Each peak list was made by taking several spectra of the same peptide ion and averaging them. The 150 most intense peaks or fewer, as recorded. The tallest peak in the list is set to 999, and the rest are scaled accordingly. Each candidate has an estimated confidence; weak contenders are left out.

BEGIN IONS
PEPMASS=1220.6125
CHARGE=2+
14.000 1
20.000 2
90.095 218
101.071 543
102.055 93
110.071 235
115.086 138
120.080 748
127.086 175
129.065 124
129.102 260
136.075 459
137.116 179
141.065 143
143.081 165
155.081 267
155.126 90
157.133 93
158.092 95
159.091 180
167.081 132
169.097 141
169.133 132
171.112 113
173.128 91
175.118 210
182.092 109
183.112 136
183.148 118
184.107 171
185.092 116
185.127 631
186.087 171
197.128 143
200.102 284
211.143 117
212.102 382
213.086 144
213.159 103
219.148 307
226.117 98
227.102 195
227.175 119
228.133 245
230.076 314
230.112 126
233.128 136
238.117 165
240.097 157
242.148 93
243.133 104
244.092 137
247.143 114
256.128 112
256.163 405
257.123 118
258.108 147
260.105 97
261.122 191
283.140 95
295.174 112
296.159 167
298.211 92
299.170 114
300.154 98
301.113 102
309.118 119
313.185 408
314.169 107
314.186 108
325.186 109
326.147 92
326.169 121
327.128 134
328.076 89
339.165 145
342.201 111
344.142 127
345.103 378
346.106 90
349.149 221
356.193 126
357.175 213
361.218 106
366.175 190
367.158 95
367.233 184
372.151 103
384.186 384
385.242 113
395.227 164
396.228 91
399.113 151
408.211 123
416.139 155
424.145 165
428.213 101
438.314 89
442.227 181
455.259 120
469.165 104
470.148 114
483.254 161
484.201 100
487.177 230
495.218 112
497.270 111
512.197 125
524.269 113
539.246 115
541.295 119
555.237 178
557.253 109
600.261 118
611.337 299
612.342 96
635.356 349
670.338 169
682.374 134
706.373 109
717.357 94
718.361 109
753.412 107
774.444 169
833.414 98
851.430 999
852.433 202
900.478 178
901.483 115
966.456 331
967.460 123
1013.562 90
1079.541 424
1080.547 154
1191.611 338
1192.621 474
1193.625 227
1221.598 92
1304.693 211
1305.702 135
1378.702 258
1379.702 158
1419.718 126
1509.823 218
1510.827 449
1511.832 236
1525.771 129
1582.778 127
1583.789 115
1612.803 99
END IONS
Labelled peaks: 101.071 imm. Q, 120.080 imm. F, 136.075 imm. Y, 158.092 y1-NH3, 175.118 y1, 219.148 a2, 247.143 b2, 361.218 y3, 774.444 y8, 1191.611 y12, 1192.621 y12 13C, 1193.625 y12 13C2, 1304.693 y13, 1305.702 y13 13C, 1419.718 y14, 1582.778 y15, 1583.789 y15 13C
Best match: FVQPGTQ[Deamidated]VYDLGC[Carbamidomethyl]SLGAATLSVR
Confidence: weak, 45%
Also possible: FVQ[Deamidated]PGTQVYDLGC[Carbamidomethyl]SLGAATLSVR, weak, 45%
Protein's organism: Escherichia coli

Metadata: The origin of the sample is Escherichia coli. Fragmentation | HCD.